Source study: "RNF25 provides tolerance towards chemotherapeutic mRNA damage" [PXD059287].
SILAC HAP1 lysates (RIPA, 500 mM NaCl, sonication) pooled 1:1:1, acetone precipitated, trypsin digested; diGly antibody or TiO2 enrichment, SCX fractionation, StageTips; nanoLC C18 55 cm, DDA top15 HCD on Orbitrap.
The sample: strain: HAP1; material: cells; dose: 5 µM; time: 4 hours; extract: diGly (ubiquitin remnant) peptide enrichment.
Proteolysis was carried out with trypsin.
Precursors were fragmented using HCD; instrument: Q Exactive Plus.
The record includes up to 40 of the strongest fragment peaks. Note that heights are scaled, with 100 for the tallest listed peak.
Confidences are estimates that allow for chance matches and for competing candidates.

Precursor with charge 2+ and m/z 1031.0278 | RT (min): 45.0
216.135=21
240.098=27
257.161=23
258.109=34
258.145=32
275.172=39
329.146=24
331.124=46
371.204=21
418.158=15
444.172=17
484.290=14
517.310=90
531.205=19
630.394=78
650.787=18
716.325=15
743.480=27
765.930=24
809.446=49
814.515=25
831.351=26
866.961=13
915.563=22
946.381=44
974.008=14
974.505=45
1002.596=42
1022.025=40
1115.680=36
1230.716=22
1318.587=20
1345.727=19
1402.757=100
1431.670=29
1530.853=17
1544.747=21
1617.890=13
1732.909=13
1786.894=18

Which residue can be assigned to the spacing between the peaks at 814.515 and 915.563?
It works out to 101.048, which fits threonine (T) (residue mass 101.048).

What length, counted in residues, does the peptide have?
Residue count: 19.

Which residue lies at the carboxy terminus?
It is lysine (K).

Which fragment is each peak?
275.172 -> y(2) +QK | 517.310 -> y(3) +K(+114.04) | 630.394 -> y(4) +L | 743.480 -> y(5) +I | 814.515 -> y(6) +A | 915.563 -> y(7) +T | 1002.596 -> y(8) +S | 1115.680 -> y(9) +L | 1230.716 -> y(10) +D | 1345.727 -> y(11) +D | 1402.757 -> y(12) +G | 1530.853 -> y(13) +K | 765.930 -> y(13)++ | 1617.890 -> y(14) +S | 809.446 -> y(14)++ | 1732.909 -> y(15) +D | 866.961 -> y(15)++ | 974.505 -> y(18)++ +SGA | 258.109 -> b(3) +(+42.01)-ASG | 329.146 -> b(4) +A | 444.172 -> b(5) +D | 531.205 -> b(6) +S | 716.325 -> b(8) +KG | 831.351 -> b(9) +D | 946.381 -> b(10) +D | 1318.587 -> b(14) | 1431.670 -> b(15) +I | 1544.747 -> b(16) +L | 1786.894 -> b(17) +K(+114.04) | 257.161 -> y(2)-H2O | 258.145 -> y(2)-NH3 | 240.098 -> b(3)-H2O | 650.787 -> b(14)-H2O++ | 1022.025 -> p-H2O++ | 216.135 -> SK internal | 331.124 -> SGAD internal | 371.204 -> K(+114.04)Q internal | 484.290 -> LK(+114.04)Q internal

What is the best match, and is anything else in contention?
(+42.01)-ASGADSKGDDLSTAILK(+114.04)QK
How sure: 0.99

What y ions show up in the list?
y2, y3, y4, y5, y6, y7, y8, y9, y10, y11, y12, y13, y14, y15 and y18.